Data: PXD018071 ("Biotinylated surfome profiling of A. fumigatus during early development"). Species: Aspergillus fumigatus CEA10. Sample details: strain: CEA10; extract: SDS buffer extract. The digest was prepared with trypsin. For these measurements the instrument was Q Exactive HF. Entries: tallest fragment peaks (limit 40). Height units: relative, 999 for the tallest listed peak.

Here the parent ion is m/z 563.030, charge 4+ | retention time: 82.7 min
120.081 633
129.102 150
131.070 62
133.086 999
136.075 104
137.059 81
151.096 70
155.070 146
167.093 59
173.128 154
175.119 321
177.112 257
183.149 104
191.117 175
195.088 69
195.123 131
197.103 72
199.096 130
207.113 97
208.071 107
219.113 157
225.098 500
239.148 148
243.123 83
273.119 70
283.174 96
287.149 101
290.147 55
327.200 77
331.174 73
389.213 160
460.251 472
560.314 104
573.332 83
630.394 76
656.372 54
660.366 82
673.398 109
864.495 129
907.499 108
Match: SHPILAC[+57.0215]DHSAITGESLAVDR (prob. 90%)
Mods: carbamidomethylation on C7; Formula: C94H153N29O33S; Theoretical neutral mass: 2248.0906 Da; Matched intensity: 27%; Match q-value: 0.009; Organism: Aspergillus fumigatus
Labelled peaks:
175.119  y1
290.147  y2
389.213  y3
460.251  y4
573.332  y5
660.366  y6
225.098  b2
273.119  y2-17
197.103  a2